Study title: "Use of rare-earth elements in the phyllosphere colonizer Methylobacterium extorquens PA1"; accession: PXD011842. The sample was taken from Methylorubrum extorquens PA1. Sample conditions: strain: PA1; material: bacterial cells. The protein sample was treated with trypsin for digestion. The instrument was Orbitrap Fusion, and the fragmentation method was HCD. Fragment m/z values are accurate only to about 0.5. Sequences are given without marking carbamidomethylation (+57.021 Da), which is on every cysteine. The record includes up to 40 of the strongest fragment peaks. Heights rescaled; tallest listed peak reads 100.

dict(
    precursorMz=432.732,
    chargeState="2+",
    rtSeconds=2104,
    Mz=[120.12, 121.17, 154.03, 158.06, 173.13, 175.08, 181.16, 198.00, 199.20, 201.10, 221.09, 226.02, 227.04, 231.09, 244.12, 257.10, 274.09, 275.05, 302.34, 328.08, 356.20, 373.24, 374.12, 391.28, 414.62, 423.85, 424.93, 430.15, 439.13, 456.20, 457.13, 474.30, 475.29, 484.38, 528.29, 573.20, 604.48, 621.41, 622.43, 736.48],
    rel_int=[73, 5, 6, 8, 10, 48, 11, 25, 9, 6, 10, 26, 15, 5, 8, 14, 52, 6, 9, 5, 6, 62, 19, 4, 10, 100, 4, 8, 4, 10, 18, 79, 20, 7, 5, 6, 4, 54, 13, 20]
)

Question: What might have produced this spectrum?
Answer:
1. QDFTVVR (secure)

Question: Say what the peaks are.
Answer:
175.08  y1+
274.09  y2+
373.24  y3+
474.30  y4+
621.41  y5+
736.48  y6+
244.12  b2+
391.28  b3+
158.06  y1-NH3+
257.10  y2-NH3+
356.20  y3-NH3+
456.20  y4-H2O+
604.48  y5-NH3+
302.34  y5-H2O++
226.02  b2-H2O+
573.20  b5-H2O+
423.85  prec-H2O++
120.12  Imm-F
475.29  y4+ isotope
622.43  y5+ isotope

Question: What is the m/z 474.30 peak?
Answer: m/z 474.30 is y4+: the last 4 residues (TVVR), charge 1+.

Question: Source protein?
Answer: Large ribosomal subunit protein bL21 (rplU, A9VYM8), residues 91 to 97.